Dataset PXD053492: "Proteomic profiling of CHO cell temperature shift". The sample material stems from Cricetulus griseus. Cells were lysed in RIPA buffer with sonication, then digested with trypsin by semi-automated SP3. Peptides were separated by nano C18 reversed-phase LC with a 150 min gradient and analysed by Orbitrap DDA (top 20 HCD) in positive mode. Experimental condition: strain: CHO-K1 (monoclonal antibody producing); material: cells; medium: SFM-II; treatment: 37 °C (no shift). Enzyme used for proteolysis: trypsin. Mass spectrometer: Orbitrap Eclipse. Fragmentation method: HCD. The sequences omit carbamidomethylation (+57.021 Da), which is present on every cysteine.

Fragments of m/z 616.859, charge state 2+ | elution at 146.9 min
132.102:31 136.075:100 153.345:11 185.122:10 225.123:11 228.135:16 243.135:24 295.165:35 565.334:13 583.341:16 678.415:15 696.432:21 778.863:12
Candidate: ELLLNLIEYL (99%)
PTMs: none
Calculated mass: 1231.7064 Da
Intensity explained: 90%
Bonds covered: 5 of 9
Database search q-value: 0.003
Precursor neutral mass: 1231.703 Da
Specificity: one end was not made by the enzyme
Ions assigned: 132.10 is y1, 295.17 is y2, 243.14 is b2, 583.34 is b5, 696.43 is b6, 225.12 is b2-H2O, 565.33 is b5-H2O, 678.42 is b6-H2O, 228.14 is internal LN, 136.08 is immonium Y